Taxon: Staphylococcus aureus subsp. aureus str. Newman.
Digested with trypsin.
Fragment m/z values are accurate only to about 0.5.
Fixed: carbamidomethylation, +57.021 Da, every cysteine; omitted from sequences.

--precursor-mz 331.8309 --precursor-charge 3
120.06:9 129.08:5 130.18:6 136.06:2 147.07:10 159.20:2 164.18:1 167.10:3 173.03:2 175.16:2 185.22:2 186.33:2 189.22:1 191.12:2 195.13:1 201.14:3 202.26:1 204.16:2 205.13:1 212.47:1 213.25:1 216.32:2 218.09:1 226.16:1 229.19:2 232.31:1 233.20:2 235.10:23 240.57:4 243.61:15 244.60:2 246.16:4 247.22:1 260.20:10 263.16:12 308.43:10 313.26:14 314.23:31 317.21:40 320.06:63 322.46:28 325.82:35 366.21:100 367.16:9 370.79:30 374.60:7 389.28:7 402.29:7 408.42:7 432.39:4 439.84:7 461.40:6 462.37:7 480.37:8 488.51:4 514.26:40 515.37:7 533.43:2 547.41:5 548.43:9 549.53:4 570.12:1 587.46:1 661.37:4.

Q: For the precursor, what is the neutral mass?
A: Taking the proton mass 1.00728 off the m/z and then multiplying by 3 gives 992.471 Da.

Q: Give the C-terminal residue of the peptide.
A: K, that is, lysine.

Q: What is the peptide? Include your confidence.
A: {"NHDFFSVK": "99%"}

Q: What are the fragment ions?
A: 514.26 is b4, 325.82 is precursor-H2O+++, 314.23 is y5++, 322.46 is b5-H2O++, 235.10 is b2-NH3, 147.07 is y1, 120.06 is F immonium, 480.37 is y4, 515.37 is b4 isotope, 246.16 is y2, 661.37 is b5, 229.19 is y2-NH3

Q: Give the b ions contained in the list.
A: b4 and b5.

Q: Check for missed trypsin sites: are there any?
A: Zero.